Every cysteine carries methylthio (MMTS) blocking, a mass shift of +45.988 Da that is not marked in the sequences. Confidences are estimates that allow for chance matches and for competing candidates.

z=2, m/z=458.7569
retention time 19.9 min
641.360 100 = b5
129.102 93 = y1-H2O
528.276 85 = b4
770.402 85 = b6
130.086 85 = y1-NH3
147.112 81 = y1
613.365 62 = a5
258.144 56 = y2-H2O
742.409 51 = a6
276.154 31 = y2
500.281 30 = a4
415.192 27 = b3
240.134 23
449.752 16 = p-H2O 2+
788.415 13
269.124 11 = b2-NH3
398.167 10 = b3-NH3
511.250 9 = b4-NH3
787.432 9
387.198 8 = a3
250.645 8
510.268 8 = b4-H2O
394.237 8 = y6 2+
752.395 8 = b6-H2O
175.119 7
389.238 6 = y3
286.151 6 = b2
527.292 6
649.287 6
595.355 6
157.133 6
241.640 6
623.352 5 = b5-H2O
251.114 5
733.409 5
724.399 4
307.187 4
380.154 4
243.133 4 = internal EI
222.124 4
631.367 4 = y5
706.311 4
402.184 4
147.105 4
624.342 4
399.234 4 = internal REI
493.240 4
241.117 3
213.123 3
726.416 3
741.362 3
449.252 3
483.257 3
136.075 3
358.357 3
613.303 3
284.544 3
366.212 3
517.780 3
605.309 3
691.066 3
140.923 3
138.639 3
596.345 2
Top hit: EREILEK - 98%
Formula: C39H69N11O14
Theoretical neutral mass: 915.5025 Da
Mass error: -3.6 ppm
Explained intensity: 83%
Measured neutral mass: 915.499 Da

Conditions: Taxonomy: Marchantia polymorpha. Proteins were subjected to digestion with trypsin. Setup: Orbitrap Exploris 480, HCD.